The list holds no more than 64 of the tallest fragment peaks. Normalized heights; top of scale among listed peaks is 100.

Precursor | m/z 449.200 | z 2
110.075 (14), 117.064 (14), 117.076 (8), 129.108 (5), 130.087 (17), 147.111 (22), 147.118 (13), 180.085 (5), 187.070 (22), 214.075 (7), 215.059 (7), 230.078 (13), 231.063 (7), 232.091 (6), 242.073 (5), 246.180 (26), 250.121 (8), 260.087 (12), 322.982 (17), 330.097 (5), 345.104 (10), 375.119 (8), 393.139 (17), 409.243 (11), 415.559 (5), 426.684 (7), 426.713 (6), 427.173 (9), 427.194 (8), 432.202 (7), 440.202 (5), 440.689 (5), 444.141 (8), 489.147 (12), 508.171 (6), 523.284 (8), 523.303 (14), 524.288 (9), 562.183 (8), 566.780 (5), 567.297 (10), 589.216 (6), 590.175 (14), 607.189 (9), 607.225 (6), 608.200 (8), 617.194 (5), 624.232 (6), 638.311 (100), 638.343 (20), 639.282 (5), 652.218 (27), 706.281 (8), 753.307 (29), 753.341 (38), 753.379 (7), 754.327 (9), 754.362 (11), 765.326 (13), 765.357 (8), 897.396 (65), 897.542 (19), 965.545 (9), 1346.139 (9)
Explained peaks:
| m/z | ion |
|---|---|
| 117.064 | a1 |
| 130.087 | y1-NH3 |
| 147.111 | y1 |
| 232.091 | a2 |
| 242.073 | b2-H2O |
| 246.180 | y2 |
| 260.087 | b2 |
| 345.104 | internal-DDN |
| 375.119 | b3 |
| 393.139 | internal-DNY |
| 409.243 | y3 |
| 440.689 | precursor-NH3^2 |
| 523.284 | y4 |
| 638.311 | y5 |
| 652.218 | b5 |
| 753.341 | y6 |
| 897.396 | precursor |
Match: [Carbamidomethyl]-SDDNYVK
Estimated confidence: fair
Competing matches: SD[Carbamidomethyl]DNYVK, speculative
The peaks do not settle the modification site.

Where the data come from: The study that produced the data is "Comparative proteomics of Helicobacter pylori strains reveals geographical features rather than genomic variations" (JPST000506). Experimental condition: organism: Helicobacter pylori. Proteolysis was carried out with trypsin.